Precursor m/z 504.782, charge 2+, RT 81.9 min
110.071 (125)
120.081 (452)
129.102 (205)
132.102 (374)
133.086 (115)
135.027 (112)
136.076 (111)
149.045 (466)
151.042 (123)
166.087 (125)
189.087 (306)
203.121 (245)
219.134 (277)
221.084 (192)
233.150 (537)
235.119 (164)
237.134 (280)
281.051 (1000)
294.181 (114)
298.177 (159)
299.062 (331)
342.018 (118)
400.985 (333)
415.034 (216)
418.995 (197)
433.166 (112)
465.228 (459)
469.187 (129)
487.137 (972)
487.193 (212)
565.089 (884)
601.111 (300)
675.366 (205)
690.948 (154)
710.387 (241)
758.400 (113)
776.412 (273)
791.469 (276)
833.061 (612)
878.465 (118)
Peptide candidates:
- MPHVPITTL, 98%
Formula: C46H77N11O12S
Monoisotopic mass: 1007.5474 Da
Share of listed intensity explained: 18%
Bonds covered: 4 of 8
Protein: Nipped-B-like protein (NIPBL, Q6KC79)
Organism: Homo sapiens
Neutral mass: 1007.549 Da
Stretches of unproven order: M1-V4, P5-I6
Ion assignments: y1 at 132.10 | y2 at 233.15 | b4 at 465.23 | b6 at 675.37 | b7 at 776.41 | b7-H2O at 758.40 | imm(H) at 110.07

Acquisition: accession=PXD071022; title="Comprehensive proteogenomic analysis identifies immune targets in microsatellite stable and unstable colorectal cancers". In terms of species, the sample is from Homo sapiens. The sample: material: primary tumor tissue (rectum); clinical group: rectum adenocarcinoma; extract: HLA class I peptides (W6/32 immunoprecipitation). The workflow contained no protease digestion step. Which instrument? Orbitrap Ascend.